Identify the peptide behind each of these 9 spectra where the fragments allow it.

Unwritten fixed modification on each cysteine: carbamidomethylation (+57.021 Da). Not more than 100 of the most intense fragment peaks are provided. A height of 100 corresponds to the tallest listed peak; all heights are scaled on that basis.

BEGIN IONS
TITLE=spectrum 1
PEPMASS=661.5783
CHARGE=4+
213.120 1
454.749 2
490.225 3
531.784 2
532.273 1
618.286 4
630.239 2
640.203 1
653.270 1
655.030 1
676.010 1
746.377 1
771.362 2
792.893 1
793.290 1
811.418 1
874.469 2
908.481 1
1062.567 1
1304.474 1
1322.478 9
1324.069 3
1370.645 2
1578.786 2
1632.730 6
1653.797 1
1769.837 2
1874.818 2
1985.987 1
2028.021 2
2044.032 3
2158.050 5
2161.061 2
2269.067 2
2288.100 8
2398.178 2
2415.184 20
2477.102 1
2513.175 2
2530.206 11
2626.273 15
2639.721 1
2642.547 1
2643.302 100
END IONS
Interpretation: unidentified

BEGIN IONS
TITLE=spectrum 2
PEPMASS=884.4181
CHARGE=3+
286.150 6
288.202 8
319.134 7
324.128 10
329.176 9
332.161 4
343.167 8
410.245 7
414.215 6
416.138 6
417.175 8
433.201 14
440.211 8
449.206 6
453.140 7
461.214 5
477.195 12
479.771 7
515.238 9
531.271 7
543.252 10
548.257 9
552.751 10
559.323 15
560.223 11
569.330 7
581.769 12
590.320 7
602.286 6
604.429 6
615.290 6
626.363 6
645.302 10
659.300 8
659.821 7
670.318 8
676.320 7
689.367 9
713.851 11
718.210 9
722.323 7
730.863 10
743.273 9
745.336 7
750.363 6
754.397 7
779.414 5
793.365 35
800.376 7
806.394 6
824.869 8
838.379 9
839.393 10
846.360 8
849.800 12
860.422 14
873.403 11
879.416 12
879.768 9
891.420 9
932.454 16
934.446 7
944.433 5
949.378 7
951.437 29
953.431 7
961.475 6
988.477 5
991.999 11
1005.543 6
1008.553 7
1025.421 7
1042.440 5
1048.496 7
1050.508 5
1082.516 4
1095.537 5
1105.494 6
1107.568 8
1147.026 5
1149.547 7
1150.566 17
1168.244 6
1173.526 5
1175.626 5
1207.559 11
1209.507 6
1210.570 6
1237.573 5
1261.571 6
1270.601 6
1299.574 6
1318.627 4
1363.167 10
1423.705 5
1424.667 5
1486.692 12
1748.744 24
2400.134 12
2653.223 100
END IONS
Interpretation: no peptide assigned

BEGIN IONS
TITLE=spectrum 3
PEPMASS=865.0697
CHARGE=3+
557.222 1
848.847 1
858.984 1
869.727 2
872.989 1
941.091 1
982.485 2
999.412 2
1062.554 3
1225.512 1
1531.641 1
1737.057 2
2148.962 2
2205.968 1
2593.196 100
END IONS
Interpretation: unknown

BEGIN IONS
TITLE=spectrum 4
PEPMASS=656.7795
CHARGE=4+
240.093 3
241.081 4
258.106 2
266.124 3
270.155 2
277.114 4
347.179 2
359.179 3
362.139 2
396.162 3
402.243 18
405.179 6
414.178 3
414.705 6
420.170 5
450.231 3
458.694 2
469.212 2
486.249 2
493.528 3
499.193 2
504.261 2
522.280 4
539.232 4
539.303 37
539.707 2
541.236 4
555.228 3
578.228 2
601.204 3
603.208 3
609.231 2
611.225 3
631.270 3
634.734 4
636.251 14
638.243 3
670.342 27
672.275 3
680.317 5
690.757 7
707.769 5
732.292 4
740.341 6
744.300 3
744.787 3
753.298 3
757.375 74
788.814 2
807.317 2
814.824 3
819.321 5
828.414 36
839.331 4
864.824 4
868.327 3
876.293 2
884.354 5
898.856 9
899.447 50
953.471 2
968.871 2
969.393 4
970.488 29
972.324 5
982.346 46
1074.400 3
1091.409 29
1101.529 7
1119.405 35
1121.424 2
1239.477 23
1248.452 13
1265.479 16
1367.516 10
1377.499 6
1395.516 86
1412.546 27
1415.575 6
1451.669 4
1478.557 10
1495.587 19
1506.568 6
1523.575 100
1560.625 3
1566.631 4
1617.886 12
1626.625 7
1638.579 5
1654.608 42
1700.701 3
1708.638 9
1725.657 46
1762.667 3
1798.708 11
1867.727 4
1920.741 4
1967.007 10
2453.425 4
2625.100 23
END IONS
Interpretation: no peptide assigned

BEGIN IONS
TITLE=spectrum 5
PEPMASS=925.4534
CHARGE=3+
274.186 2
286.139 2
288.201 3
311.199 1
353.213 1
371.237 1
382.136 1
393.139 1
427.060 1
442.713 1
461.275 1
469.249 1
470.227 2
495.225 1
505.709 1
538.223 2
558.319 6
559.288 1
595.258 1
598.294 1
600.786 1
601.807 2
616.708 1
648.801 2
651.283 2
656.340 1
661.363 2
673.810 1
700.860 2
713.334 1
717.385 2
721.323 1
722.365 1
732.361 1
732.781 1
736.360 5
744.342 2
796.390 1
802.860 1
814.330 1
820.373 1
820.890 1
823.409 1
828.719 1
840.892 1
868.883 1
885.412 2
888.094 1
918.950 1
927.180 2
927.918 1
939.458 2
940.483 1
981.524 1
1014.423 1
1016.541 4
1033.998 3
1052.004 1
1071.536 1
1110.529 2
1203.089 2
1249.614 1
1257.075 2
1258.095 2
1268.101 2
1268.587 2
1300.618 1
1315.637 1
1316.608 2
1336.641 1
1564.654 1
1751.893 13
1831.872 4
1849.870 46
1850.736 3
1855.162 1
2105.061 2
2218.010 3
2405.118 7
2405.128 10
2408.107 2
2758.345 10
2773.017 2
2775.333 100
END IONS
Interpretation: no confident match

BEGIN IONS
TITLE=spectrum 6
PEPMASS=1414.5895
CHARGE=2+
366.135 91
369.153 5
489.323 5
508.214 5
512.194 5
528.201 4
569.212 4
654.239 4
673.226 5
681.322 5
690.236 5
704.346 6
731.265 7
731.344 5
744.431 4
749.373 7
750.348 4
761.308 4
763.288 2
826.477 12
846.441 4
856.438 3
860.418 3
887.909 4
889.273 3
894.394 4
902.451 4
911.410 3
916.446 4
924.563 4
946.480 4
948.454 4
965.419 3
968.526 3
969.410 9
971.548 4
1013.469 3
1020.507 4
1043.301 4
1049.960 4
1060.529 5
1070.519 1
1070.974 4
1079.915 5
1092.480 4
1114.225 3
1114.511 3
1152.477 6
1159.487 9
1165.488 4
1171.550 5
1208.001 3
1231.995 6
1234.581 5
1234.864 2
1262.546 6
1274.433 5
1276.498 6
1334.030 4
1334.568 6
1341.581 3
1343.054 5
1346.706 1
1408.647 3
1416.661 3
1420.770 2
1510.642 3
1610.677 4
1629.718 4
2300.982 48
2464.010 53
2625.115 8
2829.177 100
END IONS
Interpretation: DSGMHRGDLQGQTM(ox)CTSALCEDSQK
Probability: 0.40
Competing matches: none close
Interpreted peaks: 969.410: b9; 1610.677: y14-CH4SO; 2300.982: y20

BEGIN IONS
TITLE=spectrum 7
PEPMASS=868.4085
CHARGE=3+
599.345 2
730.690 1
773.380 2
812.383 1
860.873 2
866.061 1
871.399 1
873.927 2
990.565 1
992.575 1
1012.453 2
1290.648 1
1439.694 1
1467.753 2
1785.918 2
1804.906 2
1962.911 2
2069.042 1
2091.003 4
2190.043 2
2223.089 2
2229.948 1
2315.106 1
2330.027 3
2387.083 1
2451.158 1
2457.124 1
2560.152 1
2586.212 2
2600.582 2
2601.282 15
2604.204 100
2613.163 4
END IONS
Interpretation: no confident match

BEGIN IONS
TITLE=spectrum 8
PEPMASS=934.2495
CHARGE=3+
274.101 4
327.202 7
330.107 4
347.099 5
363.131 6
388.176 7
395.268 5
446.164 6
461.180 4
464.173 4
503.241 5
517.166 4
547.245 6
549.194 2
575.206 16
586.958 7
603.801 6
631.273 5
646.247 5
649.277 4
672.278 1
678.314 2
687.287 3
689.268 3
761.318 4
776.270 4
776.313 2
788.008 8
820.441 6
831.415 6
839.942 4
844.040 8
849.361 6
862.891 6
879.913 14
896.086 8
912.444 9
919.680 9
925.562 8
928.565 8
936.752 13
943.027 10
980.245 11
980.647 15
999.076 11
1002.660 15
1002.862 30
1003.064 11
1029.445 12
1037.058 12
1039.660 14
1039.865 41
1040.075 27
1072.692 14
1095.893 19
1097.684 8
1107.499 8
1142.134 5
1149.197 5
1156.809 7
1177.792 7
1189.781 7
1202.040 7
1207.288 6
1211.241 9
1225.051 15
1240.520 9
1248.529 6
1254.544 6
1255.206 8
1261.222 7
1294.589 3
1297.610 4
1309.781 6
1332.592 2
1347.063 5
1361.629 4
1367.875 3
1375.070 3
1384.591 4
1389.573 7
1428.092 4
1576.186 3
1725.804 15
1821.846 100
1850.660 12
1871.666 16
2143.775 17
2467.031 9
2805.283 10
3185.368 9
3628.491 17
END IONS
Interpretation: LLDLGVLVPLLRDPGLNLKVVQLFR
Probability: 0.60
Competing matches: none close
Interpreted peaks: 928.565: parent-NH3(3+); 1002.660: y8

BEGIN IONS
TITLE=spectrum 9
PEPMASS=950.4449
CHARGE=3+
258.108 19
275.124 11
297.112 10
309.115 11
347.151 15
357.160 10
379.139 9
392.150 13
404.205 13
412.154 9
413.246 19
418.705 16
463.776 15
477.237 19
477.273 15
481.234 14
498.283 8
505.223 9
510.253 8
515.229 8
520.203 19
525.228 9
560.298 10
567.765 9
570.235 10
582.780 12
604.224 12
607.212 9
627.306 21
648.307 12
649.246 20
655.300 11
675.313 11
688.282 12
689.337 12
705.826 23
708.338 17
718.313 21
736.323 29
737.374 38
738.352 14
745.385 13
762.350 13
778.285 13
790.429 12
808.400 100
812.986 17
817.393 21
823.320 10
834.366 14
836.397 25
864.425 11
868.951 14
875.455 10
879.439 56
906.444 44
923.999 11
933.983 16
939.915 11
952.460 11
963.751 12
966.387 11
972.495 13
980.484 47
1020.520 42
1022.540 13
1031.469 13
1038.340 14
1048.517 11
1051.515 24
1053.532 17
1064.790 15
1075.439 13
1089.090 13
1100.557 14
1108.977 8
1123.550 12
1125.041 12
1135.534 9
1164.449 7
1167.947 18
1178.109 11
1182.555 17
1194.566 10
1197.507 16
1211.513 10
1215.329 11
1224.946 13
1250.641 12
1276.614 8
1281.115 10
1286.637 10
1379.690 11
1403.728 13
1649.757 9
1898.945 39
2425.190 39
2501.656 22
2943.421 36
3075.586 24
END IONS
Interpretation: not identified

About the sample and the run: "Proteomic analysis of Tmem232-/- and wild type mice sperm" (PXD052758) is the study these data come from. The sample under study is from Mus musculus. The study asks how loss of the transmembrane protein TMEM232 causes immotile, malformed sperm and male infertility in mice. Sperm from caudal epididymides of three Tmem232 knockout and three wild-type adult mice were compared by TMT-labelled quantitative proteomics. The protease used was trypsin. The instrument used was timsTOF Pro. Note that fragments of known charge are reported as if singly charged.